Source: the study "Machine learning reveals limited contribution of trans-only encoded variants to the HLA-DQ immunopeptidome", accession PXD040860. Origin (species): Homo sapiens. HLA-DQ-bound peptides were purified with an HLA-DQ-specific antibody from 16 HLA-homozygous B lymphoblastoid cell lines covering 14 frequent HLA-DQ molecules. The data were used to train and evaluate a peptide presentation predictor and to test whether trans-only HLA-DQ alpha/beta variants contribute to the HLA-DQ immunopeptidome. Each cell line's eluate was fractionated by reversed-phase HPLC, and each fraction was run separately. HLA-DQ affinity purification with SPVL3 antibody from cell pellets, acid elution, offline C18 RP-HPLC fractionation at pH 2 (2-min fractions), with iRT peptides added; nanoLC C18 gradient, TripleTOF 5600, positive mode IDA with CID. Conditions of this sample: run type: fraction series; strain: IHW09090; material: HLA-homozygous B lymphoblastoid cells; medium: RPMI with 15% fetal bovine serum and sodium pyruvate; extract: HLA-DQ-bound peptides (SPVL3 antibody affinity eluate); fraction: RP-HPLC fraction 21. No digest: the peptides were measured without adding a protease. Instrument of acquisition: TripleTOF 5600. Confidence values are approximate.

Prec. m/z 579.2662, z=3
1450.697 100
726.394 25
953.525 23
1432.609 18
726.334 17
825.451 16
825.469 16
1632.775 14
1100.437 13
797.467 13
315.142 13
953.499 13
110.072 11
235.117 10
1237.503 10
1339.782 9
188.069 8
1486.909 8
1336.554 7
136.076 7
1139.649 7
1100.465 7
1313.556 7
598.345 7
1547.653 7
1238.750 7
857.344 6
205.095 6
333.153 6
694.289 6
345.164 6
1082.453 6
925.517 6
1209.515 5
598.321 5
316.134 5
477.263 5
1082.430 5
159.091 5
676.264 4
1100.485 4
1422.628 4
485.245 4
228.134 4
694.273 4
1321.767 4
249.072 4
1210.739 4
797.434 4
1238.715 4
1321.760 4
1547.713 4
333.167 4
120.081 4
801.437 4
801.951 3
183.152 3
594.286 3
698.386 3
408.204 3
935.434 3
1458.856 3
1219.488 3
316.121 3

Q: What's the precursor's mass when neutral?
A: Evaluating 3 × (m/z − 1.00728) gives 1734.777 Da.

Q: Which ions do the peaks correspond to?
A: b2 +HP 235.117, b6 694.273, b7 +Y 857.344, b9 +WG 1100.437, b10 +H 1237.503, b11 +V 1336.554, b13 +NP 1547.653, b3-H2O 345.164, b6-H2O 676.264, b9-H2O 1082.430, b10-H2O 1219.488, b12-H2O 1432.609, imm. H 110.072, imm. Y 136.076, imm. W 159.091

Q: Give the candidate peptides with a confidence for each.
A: HPQSEDYWGHVNPIG (0.99)